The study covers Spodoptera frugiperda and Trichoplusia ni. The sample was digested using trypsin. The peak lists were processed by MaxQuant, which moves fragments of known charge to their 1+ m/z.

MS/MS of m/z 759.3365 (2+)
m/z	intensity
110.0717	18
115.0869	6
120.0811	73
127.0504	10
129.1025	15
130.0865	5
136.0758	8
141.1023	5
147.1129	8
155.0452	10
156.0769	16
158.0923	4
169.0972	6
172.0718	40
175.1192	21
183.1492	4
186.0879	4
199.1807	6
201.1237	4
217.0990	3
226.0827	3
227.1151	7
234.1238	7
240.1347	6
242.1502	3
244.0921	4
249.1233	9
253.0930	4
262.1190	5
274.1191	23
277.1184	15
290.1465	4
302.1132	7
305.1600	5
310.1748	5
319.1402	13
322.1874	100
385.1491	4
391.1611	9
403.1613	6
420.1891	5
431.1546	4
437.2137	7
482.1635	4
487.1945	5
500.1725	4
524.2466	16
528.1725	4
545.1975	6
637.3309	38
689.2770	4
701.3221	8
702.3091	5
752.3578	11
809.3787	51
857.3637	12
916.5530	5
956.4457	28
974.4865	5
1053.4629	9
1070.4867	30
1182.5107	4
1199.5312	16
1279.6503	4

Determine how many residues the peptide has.
A total of 13 residues.

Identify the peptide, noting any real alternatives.
GNFENFGDISDFR (99%)

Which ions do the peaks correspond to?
[(175.1192, "y(1)"), (322.1874, "y(2)"), (437.2137, "y(3)"), (524.2466, "y(4)"), (637.3309, "y(5)"), (752.3578, "y(6)"), (809.3787, "y(7)"), (956.4457, "y(8)"), (1070.4867, "y(9)"), (1199.5312, "y(10)"), (172.0718, "b(2)"), (319.1402, "b(3)"), (158.0923, "y(1)-NH3"), (305.1600, "y(2)-NH3"), (420.1891, "y(3)-NH3"), (1053.4629, "y(9)-NH3"), (1182.5107, "y(10)-NH3"), (155.0452, "b(2)-NH3"), (302.1132, "b(3)-NH3"), (431.1546, "b(4)-NH3"), (545.1975, "b(5)-NH3"), (201.1237, "int. IS"), (226.0827, "int. EN-H2O"), (234.1238, "int. NF-CO"), (244.0921, "int. EN"), (249.1233, "int. FE-CO"), (262.1190, "int. NF"), (277.1184, "int. FE"), (391.1611, "int. NFE"), (120.0811, "imm F")]

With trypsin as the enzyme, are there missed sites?
No, none.